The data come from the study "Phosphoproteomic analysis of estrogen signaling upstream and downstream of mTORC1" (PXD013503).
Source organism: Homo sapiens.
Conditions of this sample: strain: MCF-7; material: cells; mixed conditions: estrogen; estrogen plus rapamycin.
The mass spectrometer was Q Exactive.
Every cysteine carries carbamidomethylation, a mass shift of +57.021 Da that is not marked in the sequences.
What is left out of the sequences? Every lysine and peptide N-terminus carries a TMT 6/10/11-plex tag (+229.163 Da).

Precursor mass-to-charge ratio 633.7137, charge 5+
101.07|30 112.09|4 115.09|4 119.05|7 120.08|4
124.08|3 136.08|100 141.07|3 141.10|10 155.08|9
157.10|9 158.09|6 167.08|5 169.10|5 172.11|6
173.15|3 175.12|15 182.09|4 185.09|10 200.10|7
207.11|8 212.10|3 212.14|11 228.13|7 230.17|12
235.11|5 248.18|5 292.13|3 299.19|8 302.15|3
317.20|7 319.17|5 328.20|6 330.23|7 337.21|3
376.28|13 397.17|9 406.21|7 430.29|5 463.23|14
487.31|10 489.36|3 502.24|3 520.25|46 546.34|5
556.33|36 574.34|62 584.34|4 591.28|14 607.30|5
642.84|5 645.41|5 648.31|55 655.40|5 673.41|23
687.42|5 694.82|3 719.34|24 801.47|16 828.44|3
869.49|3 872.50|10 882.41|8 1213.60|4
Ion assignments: nothing assigned
Suggested sequence: not identified
Neutral mass: 3163.532 Da